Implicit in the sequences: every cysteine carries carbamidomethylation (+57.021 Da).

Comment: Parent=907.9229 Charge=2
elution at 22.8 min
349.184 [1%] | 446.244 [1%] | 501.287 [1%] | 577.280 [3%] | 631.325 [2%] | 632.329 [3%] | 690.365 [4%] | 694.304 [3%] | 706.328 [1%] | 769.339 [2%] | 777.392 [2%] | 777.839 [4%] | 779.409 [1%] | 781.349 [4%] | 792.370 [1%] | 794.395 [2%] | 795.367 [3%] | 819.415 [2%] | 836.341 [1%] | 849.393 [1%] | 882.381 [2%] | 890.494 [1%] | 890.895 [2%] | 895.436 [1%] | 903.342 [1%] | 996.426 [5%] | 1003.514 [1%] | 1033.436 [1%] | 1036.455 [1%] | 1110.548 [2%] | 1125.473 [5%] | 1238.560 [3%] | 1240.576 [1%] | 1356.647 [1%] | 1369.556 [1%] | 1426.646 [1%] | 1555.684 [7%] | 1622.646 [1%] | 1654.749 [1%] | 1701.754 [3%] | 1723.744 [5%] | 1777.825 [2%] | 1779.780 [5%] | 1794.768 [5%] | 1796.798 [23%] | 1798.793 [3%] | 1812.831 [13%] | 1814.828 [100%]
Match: IFQGMIENSTSEESSR, high
Precursor error: +8.8 ppm | Explained intensity: 57% | Bond coverage: 9 of 15 | Protein match: F-ATPase gamma subunit (L914_10223, W2GQV4) | Residues: 243-258 | Organism: Phytophthora nicotianae | Stretches of unproven order: Q3-G4, S9-T10, S11-E13, S14-R16
Fragment assignments:
mz,ion
349.184,y3
446.244,b4
577.280,b5
690.365,b6
694.304,y6
769.339,y14-NH3++
777.839,y14++
819.415,b7
882.381,y8
996.426,y9
1125.473,y10
1238.560,y11
1701.754,y15
1814.828,prec

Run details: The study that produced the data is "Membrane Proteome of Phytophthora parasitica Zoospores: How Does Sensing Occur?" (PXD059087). Sample from Phytophthora nicotianae. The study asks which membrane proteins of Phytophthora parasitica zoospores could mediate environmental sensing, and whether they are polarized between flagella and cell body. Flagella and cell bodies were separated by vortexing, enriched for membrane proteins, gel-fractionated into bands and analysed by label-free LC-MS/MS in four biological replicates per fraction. The sample: material: zoospore flagella membrane fraction; time: zoospore stage; medium: V8 liquid medium, then 2% water agar for 7 days, zoospores released in water; extract: membrane-enriched (Mem-PER), SDS-PAGE gel band in-gel tryptic digest. Proteolysis: trypsin. Data acquired on timsTOF Pro.